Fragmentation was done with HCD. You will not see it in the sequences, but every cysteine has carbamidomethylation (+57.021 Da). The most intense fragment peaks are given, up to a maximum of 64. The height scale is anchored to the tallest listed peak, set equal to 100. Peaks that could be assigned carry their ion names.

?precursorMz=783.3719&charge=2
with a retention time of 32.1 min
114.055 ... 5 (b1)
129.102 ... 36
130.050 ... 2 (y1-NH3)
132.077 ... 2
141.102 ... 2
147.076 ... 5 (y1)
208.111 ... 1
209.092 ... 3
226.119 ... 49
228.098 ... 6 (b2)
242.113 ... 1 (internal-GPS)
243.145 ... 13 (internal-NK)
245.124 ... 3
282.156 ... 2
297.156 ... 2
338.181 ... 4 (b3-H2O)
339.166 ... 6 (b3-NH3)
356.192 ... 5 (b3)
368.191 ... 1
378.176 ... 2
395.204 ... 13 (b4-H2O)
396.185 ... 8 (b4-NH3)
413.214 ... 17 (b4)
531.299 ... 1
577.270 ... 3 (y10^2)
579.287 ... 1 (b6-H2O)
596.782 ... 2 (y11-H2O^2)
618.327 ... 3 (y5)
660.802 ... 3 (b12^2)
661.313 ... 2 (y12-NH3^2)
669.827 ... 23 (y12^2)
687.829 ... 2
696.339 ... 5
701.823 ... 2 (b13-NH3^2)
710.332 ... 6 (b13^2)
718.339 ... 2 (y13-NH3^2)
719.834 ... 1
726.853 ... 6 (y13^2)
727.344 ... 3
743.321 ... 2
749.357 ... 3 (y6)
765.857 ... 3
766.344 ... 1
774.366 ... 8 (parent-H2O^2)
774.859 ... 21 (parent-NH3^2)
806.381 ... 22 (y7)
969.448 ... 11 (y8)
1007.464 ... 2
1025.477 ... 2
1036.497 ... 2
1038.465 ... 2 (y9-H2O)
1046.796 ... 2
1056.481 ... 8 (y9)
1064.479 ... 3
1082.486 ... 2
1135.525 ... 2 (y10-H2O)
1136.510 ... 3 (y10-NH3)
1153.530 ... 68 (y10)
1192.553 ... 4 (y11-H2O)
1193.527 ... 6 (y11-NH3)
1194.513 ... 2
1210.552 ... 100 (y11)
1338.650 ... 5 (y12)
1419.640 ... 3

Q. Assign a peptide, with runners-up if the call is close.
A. (ac)-ANKGPSYGMSREVQ
Conf.: confident, 99%

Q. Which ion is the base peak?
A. m/z 1210.552 is due to y11, that is, the last 11 residues (GPSYGMSREVQ), charge 1+.

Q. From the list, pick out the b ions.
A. b1, b2, b3, b4, b12 and b13.

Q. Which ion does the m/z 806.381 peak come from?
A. The ion y7 accounts for m/z 806.381: the last 7 residues (GMSREVQ), charge 1+.

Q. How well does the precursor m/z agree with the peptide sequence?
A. The calculated value is m/z 783.3725, and the resulting error is -0.7 ppm.